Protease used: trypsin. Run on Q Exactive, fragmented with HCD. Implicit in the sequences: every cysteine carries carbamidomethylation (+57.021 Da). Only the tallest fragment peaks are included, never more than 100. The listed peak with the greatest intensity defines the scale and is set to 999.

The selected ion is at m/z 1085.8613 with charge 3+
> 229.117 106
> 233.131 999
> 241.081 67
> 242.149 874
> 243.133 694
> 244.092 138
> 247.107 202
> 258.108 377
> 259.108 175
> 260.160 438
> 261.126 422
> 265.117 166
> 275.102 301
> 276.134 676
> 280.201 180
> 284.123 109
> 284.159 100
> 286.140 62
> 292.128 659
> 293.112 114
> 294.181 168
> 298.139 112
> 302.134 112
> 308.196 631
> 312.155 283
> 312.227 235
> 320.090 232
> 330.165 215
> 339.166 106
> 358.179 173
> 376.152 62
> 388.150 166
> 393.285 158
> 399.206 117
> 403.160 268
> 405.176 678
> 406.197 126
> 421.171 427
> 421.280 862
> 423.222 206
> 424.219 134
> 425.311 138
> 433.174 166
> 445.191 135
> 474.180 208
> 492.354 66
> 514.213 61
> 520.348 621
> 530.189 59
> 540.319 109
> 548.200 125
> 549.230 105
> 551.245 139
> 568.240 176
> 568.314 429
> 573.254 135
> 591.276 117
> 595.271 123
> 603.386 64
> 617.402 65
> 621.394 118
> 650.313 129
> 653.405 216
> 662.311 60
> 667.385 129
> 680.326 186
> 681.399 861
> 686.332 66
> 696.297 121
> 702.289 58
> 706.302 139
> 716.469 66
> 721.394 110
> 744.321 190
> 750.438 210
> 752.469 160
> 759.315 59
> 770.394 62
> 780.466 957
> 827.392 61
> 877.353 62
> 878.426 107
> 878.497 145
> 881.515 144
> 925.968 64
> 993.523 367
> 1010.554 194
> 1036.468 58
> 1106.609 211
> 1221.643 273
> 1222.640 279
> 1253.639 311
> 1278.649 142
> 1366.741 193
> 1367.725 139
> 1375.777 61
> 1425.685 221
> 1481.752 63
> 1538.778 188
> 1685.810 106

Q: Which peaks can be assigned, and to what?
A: 260.160 y2 +QI, 423.222 y3 +Y, 680.326 y5 +QE, 827.392 y6 +F, 261.126 b2 +M(+15.99)L, 358.179 b3 +P, 568.314 b5 +PL, 681.399 b6 +I, 780.466 b7 +V, 881.515 b8 +T, 1010.554 b9 +E, 1253.639 b11 +QD, 1481.752 b13 +ID, 1538.778 b14 +G, 1685.810 b15 +M(+15.99), 242.149 y2-H2O, 243.133 y2-NH3, 406.197 y3-NH3, 662.311 y5-H2O, 294.181 b3-CH4SO, 617.402 b6-CH4SO, 716.469 b7-CH4SO, 233.131 a2, 540.319 a5, 653.405 a6, 752.469 a7, 284.123 int DSV-H2O, 286.140 int IDG, 302.134 int DSV, 308.196 int LPP, 312.155 int VTE-H2O, 320.090 int DGM(+15.99), 330.165 int VTE, 376.152 int M(+15.99)ID, 403.160 int QEY-H2O, 405.176 int FQE, 421.171 int QEY, 421.280 int LPPL, 433.174 int IDGM(+15.99), 445.191 int DTLD, 474.180 int TEQD, 520.348 int PPLIV, 549.230 int QEYQ, 568.240 int FQEY, 621.394 int PPLIVT

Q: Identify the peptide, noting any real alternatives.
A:
- M(+15.99)LPPLIVTEQDIDGM(+15.99)IDTLDSVFQEYQI (prob. 0.99)

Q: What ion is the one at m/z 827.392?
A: The peak at m/z 827.392 belongs to y6, i.e. the last 6 residues (FQEYQI), charge 1+.

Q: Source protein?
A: Acetylornithine aminotransferase (argD, A3DGK8, Acetivibrio thermocellus), residues 373 to 400.

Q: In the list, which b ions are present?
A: b2, b3, b5, b6, b7, b8, b9, b11, b13, b14 and b15.